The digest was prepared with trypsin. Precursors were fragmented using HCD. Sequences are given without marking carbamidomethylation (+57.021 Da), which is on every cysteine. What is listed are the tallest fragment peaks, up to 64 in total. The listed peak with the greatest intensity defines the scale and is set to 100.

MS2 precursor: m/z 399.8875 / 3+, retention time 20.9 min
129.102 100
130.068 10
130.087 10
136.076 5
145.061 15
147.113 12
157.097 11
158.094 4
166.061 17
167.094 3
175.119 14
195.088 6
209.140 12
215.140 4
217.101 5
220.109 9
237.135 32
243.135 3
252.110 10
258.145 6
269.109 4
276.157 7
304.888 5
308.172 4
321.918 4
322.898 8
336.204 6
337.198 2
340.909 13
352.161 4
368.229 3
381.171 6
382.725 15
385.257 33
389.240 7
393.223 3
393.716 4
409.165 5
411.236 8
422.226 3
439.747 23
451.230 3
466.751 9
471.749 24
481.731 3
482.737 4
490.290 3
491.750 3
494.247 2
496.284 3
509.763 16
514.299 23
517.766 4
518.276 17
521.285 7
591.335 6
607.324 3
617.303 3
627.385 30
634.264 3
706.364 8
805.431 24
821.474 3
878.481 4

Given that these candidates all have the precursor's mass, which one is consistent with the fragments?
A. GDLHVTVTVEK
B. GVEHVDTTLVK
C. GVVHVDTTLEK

Chosen: C (GVVHVDTTLEK). How many b and y ions does each candidate match? 2 for A, 3 for B and 12 for C.

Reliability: 99%
What each peak is: y1 (147.113); y2 (276.157); y3 (389.240); y4 (490.290); y5 (591.335); y6 (706.364); y7 (805.431); y8^2+ (471.749); y9^2+ (521.285); b2 (157.097); b4 (393.223); b6 (607.324); y1-17 (130.087); y2-18 (258.145); y2-17^2+ (130.068); y4-17^2+ (237.135); a2 (129.102); TL internal (215.140); LE internal (243.135); VVH internal (336.204); HVD internal (352.161); VHVD internal (451.230)